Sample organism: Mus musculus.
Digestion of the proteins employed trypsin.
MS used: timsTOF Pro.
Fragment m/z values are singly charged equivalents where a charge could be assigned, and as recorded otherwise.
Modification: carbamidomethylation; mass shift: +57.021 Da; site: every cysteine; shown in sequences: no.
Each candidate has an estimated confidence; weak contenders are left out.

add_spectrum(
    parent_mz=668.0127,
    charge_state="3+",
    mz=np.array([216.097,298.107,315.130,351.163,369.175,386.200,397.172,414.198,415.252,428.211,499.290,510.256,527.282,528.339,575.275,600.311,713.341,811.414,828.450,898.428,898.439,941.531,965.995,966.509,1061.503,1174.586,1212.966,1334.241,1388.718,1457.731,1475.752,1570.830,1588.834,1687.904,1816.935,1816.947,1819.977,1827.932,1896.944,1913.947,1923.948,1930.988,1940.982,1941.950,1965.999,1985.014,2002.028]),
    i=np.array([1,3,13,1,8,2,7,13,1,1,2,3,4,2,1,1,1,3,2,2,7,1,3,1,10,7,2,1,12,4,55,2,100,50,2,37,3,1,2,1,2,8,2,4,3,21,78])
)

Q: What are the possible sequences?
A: ANEVISK(+86.04)LYSVHQEGNK
Confidence in the match: high

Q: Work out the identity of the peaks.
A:
b3-NH3	298.107
b3	315.130
b4-NH3	397.172
b4	414.198
a5	499.290
b5-NH3	510.256
b5	527.282
ISK(+86.04)L internal	528.339
y5	575.275
b7	828.450
y8	898.439
b8	941.531
y16 2+	965.995
y9	1061.503
y10	1174.586
y11	1388.718
y12-H2O	1457.731
y12	1475.752
y13-H2O	1570.830
y13	1588.834
y14	1687.904
y15	1816.947
y16-NH3	1913.947
y16	1930.988
p	2002.028

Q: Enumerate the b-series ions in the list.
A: b3, b4, b5, b7 and b8.